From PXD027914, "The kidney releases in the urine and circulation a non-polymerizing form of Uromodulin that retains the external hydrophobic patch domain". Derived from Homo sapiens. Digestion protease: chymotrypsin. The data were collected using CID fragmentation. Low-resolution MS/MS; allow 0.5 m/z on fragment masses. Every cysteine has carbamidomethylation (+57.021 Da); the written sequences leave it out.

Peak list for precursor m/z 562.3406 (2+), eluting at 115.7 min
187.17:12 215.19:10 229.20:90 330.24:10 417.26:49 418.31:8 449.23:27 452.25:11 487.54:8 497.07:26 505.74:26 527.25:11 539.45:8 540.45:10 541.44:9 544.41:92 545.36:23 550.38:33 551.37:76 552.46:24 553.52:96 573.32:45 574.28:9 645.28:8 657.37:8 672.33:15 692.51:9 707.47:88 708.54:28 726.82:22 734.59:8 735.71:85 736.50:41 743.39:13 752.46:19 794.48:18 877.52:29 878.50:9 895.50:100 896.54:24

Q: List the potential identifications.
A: LPQLVGVSTPL (prob. 99%)

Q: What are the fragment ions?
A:
229.20 → y2 +PL
330.24 → y3 +T
417.26 → y4 +S
573.32 → y6 +GV
672.33 → y7 +V
452.25 → b4
551.37 → b5 +V
707.47 → b7 +GV
794.48 → b8 +S
895.50 → b9 +T
877.52 → b9-H2O
553.52 → precursor-H2O++
418.31 → y4 isotope
552.46 → b5 isotope
574.28 → y6 isotope
708.54 → b7 isotope

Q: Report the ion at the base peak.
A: Identity of m/z 895.50: b9 - the first 9 residues (LPQLVGVST), charge 1+.